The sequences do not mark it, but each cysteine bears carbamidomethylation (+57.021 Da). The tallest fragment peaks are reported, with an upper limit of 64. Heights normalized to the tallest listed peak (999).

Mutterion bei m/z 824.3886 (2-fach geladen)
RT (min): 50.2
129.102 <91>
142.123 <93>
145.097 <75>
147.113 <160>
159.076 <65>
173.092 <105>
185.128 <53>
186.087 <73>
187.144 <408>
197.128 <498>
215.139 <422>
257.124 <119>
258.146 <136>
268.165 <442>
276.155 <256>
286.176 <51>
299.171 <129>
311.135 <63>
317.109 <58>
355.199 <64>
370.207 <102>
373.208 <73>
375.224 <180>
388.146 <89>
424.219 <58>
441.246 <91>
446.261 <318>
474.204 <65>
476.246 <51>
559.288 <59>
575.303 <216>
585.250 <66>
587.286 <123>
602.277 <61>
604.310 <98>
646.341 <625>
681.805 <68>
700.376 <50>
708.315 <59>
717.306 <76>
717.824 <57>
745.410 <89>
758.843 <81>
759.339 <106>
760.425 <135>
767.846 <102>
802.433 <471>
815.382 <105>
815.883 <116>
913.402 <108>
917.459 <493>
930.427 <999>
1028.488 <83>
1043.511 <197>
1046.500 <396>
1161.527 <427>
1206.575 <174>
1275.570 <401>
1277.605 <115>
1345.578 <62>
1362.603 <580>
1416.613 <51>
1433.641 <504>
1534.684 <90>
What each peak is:
* 147.113 = y1 +K
* 276.155 = y2 +E
* 375.224 = y3 +V
* 446.261 = y4 +A
* 575.303 = y5 +E
* 646.341 = y6 +A
* 745.410 = y7 +V
* 802.433 = y8 +G
* 917.459 = y9 +D
* 1046.500 = y10 +E
* 1161.527 = y11 +D
* 1275.570 = y12 +N
* 1362.603 = y13 +S
* 681.805 = y13++
* 1433.641 = y14 +A
* 1534.684 = y15 +T
* 767.846 = y15++
* 215.139 = b2 +IT
* 286.176 = b3 +A
* 373.208 = b4 +S
* 602.277 = b6 +ND
* 129.102 = y1-H2O
* 258.146 = y2-H2O
* 1028.488 = y10-H2O
* 1345.578 = y13-NH3
* 1416.613 = y14-NH3
* 708.315 = y14-H2O++
* 758.843 = y15-H2O++
* 759.339 = y15-NH3++
* 197.128 = b2-H2O
* 268.165 = b3-H2O
* 355.199 = b4-H2O
* 585.250 = b6-NH3
* 187.144 = a2
* 815.382 = p-H2O++
* 815.883 = p-NH3++
* 145.097 = int(TA-CO)
* 159.076 = int(AS)
* 173.092 = int(TA)
* 317.109 = int(SND)
* 388.146 = int(ASND)
Shortlist:
* ITASNDEDGVAEAVEK (very strong)
Chemical formula: C67H110N18O30
Precursor error: -0.5 ppm
Backbone bonds with an ion: 15 of 15
Neutral mass: 1646.763 Da
Probable co-eluting peptide: LANAAYIPQNDNTNK/2 at m/z 823.90, with b2 185.128, b3 299.171, b4 370.207, b5 441.246, y4 476.246, b6 604.310, y8 930.427, y9 1043.511, y10 1206.575, y11 1277.605

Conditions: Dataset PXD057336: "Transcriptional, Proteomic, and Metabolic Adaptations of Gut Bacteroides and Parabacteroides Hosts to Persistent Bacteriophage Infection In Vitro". The peptides come from proteins digested with trypsin. Mass spectrometer Orbitrap Exploris 480, fragmentation HCD.